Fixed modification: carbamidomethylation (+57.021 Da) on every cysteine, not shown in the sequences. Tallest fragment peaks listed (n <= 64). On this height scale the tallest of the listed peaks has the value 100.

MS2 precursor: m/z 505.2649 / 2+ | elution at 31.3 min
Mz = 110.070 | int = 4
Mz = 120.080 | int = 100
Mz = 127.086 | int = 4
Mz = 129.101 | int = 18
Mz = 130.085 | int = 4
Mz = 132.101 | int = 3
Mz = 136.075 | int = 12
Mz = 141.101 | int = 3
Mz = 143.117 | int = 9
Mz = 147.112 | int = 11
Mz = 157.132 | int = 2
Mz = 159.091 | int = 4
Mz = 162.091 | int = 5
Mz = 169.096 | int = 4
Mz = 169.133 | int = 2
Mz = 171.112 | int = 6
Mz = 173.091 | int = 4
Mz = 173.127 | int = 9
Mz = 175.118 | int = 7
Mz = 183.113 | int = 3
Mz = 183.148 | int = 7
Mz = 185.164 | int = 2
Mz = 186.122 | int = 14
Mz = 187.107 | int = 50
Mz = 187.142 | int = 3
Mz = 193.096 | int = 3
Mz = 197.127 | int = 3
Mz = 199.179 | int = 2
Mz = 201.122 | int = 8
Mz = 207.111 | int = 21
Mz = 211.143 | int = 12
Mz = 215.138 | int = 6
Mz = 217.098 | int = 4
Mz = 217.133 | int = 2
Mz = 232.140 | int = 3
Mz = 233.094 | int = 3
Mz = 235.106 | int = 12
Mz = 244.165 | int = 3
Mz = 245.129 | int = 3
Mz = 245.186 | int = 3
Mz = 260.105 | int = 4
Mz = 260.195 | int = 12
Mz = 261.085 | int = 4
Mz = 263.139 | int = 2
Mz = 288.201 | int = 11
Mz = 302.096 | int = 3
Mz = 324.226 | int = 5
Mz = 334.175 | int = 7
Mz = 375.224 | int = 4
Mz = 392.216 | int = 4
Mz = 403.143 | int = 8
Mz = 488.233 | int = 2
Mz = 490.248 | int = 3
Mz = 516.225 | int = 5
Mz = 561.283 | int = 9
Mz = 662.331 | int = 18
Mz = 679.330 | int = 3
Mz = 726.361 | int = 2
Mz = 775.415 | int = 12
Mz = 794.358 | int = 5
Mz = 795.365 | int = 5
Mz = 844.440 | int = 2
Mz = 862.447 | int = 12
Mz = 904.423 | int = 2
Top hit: FSLTADDIK
Probability correct: 99%
Competing matches: none
Modifications: none
Molecular formula: C45H72N10O16
Fragment annotation: imm(F) (120.08) | a2 (207.11) | y6 (662.33) | y1-H2O (129.10) | y8 (862.45) | y2 (260.20) | y7 (775.42) | b2 (235.11) | y1 (147.11) | int(SL-CO) (173.13) | y5 (561.28) | int(SL) (201.12) | int(TADD) (403.14) | int(LT) (215.14) | int(TA) (173.09) | y3 (375.22) | b2-H2O (217.10) | y1-NH3 (130.09) | int(ADD) (302.10) | y4 (490.25) | int(LT-H2O) (197.13) | int(LT-CO) (187.14) | int(SL-H2O) (183.11) | y8-H2O (844.44)

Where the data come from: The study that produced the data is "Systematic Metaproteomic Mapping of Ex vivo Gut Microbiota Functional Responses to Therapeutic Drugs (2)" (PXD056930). The sample: organism: human gut metagenome; material: feces (ex vivo cultured gut microbiota). Proteolysis was carried out with trypsin. Instrument: Orbitrap Exploris 480 (fragmentation by HCD).